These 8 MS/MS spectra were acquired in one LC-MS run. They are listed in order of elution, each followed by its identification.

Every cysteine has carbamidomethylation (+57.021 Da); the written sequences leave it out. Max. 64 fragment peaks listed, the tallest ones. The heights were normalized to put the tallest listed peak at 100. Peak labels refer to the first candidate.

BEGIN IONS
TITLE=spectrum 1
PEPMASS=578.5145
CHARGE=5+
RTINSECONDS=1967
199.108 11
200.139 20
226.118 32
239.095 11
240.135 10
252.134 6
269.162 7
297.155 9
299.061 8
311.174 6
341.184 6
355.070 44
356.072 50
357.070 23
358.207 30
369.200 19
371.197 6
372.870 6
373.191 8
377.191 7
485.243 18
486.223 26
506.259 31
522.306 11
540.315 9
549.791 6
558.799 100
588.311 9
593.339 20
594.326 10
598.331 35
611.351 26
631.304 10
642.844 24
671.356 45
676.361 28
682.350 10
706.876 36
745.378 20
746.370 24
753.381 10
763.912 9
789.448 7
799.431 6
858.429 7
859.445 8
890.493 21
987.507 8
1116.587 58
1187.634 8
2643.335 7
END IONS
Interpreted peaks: 558.799 y10(2+) | 1116.587 y10 | 671.356 y13(2+) | 706.876 y14(2+) | 598.331 y18(3+) | 226.118 internal-AGP | 506.259 y4 | 676.361 y6 | 611.351 b7 | 486.223 internal-PTATD | 642.844 y12(2+) | 890.493 y8 | 593.339 b7-18 | 200.139 b2 | 369.200 y3 | 199.108 internal-TP | 522.306 b6-18 | 240.135 internal-PAA | 540.315 b6 | 297.155 internal-AGPA | 1187.634 y11 | 789.448 y7 | 372.870 y10(3+) | 549.791 y10-18(2+) | 341.184 internal-TPAA | 311.174 internal-PAAA
Plausible peptides:
* AKTPAAAPTATDPVAIAGPAPETIAVHGHR | 90%
Elemental formula: C127H206N38O39
Mass error: +2.0 ppm
Residues whose order the peaks leave open: A1-K2, T3-A6, P8-D12, P13-I16, P21-E22, A25-V26, G28-R30

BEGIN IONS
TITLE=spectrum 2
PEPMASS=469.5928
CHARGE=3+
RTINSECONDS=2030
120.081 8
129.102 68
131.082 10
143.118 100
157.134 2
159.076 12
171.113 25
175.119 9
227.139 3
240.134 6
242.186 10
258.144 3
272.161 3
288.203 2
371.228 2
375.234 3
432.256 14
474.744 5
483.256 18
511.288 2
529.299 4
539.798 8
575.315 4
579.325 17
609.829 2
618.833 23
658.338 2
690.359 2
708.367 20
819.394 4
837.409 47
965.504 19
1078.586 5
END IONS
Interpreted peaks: 143.118 a2 | 837.409 y7 | 171.113 b2 | 618.833 y11(2+) | 708.367 y6 | 965.504 y8 | 483.256 y8(2+) | 579.325 y5 | 432.256 y4 | 159.076 internal-SA | 131.082 internal-SA-28 | 242.186 internal-LK | 175.119 y1 | 120.081 Imm-F | 539.798 y9(2+) | 240.134 b3-18 | 474.744 y8-17(2+) | 1078.586 y9 | 819.394 y7-18 | 575.315 y10(2+) | 258.144 b3 | 272.161 internal-SAL | 375.234 y3 | 371.228 internal-LKE | 609.829 y11-18(2+) | 288.203 y2 | 690.359 y6-18
Plausible peptides:
* AVSALKEEFGSLR | 99%
Elemental formula: C62H103N17O20
Mass error: +0.0 ppm
Residues whose order the peaks leave open: A1-V2

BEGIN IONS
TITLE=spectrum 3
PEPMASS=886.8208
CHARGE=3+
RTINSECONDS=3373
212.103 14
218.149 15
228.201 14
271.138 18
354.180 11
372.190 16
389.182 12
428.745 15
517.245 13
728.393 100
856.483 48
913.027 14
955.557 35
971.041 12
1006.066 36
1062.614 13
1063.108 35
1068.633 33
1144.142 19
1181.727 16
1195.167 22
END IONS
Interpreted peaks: 728.393 y8 | 856.483 y9 | 1006.066 y19(2+) | 955.557 y10 | 1068.633 y11 | 1144.142 y21(2+) | 271.138 b3 | 1181.727 y12 | 372.190 b4 | 218.149 y2 | 428.745 y9(2+) | 913.027 y17(2+) | 517.245 b5-18 | 1062.614 y20(2+) | 354.180 b4-18
Plausible peptides:
* AAQTYLADEKSWLLLVKPEAAAAAK | 90%
Elemental formula: C122H196N30O36
Mass error: -0.9 ppm
Residues whose order the peaks leave open: A1-Q3, A7-D8, E9-L13, P18-A23, A24-K25

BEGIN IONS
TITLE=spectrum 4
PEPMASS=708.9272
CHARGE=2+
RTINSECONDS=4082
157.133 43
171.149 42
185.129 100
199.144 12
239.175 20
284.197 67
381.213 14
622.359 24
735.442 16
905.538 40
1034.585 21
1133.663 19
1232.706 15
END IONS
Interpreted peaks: 185.129 b2 | 284.197 b3 | 157.133 a2 | 171.149 internal-VV-28 | 905.538 y9 | 622.359 y6 | 1034.585 y10 | 1133.663 y11 | 735.442 y7 | 1232.706 y12 | 381.213 y3 | 199.144 internal-VV
Plausible peptides:
* AIVVEGLLGLAYAK | 99%
Elemental formula: C67H113N15O18
Mass error: +0.7 ppm
Residues whose order the peaks leave open: A1-I2, G6-L7, G9-A11, Y12-K14

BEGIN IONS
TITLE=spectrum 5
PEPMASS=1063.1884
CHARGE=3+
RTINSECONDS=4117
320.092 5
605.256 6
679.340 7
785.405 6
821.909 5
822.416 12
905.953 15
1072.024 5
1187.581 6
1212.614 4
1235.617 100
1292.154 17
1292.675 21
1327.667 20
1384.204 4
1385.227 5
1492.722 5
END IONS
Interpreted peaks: 1235.617 y22(2+) | 1327.667 y24(2+) | 1292.154 y23(2+) | 905.953 y16(2+) | 605.256 b6 | 821.909 y14(2+) | 320.092 b3 | 1072.024 y19(2+) | 1384.204 y25(2+)
Plausible peptides:
* GM(ox)DTLALPMVANFPAPPTEEASTAIWRER | 90%
Elemental formula: C140H219N37O44S2
Mass error: -1.4 ppm
Residues whose order the peaks leave open: G1-D3, P8-V10, A11-F13, P14-A15, P16-R29

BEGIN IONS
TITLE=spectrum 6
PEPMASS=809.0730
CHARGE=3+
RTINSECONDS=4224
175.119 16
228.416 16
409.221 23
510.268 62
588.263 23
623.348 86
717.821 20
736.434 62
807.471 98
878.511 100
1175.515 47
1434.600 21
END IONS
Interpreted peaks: 878.511 y8 | 807.471 y7 | 623.348 y5 | 736.434 y6 | 510.268 y4 | 409.221 y3 | 1434.600 b14 | 717.821 b14(2+) | 175.119 y1
Plausible peptides:
* AGMPAFKDDISDADLAAILTYAR | 90%
Elemental formula: C107H169N27O35S
Mass error: -1.0 ppm
Residues whose order the peaks leave open: A1-D14, Y21-A22

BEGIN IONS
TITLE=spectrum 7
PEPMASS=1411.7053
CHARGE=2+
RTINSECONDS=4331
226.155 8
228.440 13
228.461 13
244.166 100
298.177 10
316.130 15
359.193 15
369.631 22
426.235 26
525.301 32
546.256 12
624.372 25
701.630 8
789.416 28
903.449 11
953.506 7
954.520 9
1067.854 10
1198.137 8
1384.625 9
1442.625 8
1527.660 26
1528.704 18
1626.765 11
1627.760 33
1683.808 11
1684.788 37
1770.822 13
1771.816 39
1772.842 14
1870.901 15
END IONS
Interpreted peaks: 244.166 y2 | 525.301 internal-PLSQV | 789.416 y7 | 426.235 internal-PLSQ | 624.372 internal-PLSQVV | 359.193 y3 | 316.130 b2 | 1770.822 y17 | 546.256 internal-PYAVD | 903.449 y8 | 1683.808 y16 | 1626.765 y15 | 298.177 internal-PLS | 226.155 y2-18 | 953.506 b8
Plausible peptides:
* EWLPLSQVVSGPTGYTGFNPYAVDPK | 90%
Elemental formula: C132H192N30O39
Mass error: -0.1 ppm
Residues whose order the peaks leave open: E1-W2, L3-V8, P12-F18, P20-V23, P25-K26

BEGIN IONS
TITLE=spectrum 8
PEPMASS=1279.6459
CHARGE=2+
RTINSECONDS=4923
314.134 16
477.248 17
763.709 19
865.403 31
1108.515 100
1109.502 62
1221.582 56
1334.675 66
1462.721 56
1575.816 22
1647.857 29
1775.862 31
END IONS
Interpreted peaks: 1108.515 y9 | 1334.675 y11 | 1462.721 y12 | 1221.582 y10 | 865.403 y7 | 1775.862 y15 | 1575.816 y13 | 314.134 internal-DPT
Plausible peptides:
* IAADPTDVEALQILGWSCMLQAR | 90%
Elemental formula: C111H180N30O35S2
Mass error: +4.1 ppm
Residues whose order the peaks leave open: I1-V8, E9-A10, G15-W16, S17-R23

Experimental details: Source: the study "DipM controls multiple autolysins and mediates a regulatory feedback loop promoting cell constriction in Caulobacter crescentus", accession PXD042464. The sample was obtained from Caulobacter vibrioides. Experimental condition: strain: NA1000 derivative; material: cells; extract: anti-FLAG co-immunoprecipitation after formaldehyde crosslinking. Protease used: trypsin. Tandem mass spectra were obtained on Q Exactive Plus by means of HCD fragmentation.